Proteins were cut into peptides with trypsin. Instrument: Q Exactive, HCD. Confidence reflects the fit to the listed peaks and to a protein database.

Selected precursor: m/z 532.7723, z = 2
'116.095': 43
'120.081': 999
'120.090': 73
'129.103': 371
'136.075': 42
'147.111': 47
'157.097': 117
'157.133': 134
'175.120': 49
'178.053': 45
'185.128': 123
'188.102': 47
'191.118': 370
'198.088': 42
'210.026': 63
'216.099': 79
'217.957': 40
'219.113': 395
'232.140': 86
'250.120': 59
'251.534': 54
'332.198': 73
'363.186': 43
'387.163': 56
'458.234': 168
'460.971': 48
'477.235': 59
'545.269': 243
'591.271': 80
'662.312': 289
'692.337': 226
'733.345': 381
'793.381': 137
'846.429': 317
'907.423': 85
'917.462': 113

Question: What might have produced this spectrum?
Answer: FALAANNSEK
ID confidence: 99%
Also possible: none

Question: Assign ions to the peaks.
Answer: 120.081 [F immonium], 129.103 [y1-H2O], 147.111 [y1], 157.133 [int. AL-CO], 185.128 [int. AL], 191.118 [a2], 219.113 [b2], 332.198 [b3], 363.186 [y3], 387.163 [int. ANNS], 477.235 [y4], 591.271 [y5], 662.312 [y6], 733.345 [y7], 846.429 [y8], 917.462 [y9]
Another precursor seems to contribute: GVNTFSPEGR (2+), giving 157.097 [b2], 175.120 [y1], 232.140 [y2], 458.234 [y4], 545.269 [y5], 692.337 [y6], 793.381 [y7], 907.423 [y8]